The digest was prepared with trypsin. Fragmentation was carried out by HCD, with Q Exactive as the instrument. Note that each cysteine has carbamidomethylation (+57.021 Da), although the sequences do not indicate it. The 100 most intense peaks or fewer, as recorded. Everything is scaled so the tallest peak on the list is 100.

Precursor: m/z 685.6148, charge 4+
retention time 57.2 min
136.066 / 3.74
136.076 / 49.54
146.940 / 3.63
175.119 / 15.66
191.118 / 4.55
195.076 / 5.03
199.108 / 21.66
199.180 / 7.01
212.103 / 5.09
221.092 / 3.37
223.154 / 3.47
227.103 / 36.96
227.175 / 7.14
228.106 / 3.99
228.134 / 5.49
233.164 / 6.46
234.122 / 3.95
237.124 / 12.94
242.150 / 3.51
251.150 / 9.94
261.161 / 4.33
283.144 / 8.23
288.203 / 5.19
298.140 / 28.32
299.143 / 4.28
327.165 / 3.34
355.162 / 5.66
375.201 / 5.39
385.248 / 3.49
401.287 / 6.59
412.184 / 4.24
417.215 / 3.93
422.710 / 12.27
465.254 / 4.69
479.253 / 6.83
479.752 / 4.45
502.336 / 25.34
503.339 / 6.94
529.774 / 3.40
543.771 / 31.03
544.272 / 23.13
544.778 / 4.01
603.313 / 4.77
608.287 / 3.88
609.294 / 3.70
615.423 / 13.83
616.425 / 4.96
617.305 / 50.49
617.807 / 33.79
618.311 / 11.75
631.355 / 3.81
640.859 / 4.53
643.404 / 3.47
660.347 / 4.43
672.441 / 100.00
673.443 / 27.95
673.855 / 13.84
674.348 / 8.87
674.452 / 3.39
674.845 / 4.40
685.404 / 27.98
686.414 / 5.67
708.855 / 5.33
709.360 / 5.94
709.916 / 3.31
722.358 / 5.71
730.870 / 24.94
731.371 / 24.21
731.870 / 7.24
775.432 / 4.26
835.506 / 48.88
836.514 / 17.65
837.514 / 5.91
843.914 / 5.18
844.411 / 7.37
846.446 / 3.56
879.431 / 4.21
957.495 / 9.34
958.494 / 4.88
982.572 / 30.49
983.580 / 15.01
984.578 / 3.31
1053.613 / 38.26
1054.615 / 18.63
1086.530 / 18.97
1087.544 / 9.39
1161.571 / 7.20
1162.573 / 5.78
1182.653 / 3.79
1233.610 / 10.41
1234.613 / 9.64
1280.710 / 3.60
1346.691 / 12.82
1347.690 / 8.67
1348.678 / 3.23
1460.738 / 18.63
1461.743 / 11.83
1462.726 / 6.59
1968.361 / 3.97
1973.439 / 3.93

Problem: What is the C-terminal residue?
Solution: R = arginine.

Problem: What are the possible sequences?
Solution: LHLDHNNIEFINPEAFYGLTLLR (confidence 99%)

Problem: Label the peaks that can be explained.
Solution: y1 at 175.119; y2 at 288.203; y3 at 401.287; y4 at 502.336; y5 at 615.423; y6 at 672.441; y7 at 835.506; y8 at 982.572; y9 at 1053.613; y10 at 1182.653; b2 at 251.150; b7 at 844.411; b7++ at 422.710; b8 at 957.495; b9 at 1086.530; b9++ at 543.771; b10 at 1233.610; b10++ at 617.305; b11 at 1346.691; b11++ at 673.855; b12 at 1460.738; b12++ at 730.870; b14++ at 843.914; b15++ at 879.431; y11-H2O++ at 631.355; b12-NH3++ at 722.358; b20-NH3++ at 1161.571; a2 at 223.154; internal PE-CO at 199.108; internal LL-CO at 199.180; internal NP at 212.103; internal YG at 221.092; internal PE at 227.103; internal LL at 227.175; internal NI at 228.134; internal FI-CO at 233.164; internal FI at 261.161; internal PEA at 298.140; internal FIN at 375.201; internal GLTL at 385.248; internal NPEA at 412.184; Y immonium at 136.076; internal PE iso1 at 228.106; internal PEA iso1 at 299.143; y4 iso1 at 503.339; b9++ iso1 at 544.272; b9++ iso2 at 544.778; y5 iso1 at 616.425; b10++ iso1 at 617.807; b10++ iso2 at 618.311; y6 iso1 at 673.443; y6 iso2 at 674.452; b12++ iso1 at 731.371; b12++ iso2 at 731.870; y7 iso1 at 836.514; y7 iso2 at 837.514; b8 iso1 at 958.494; y8 iso1 at 983.580; y8 iso2 at 984.578; y9 iso1 at 1054.615; b10 iso1 at 1234.613; b11 iso1 at 1347.690; b12 iso1 at 1461.743

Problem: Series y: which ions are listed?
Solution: y1, y2, y3, y4, y5, y6, y7, y8, y9 and y10.

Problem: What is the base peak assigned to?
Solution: That's y6 at m/z 672.441, in other words the last 6 residues (GLTLLR), charge 1+.

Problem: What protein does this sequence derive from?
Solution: Immunoglobulin superfamily member 10 (Igsf10, Q3V1M1), residues 134 to 156.

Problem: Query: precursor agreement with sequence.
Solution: We calculate m/z 685.6118, so the error is +4.4 ppm.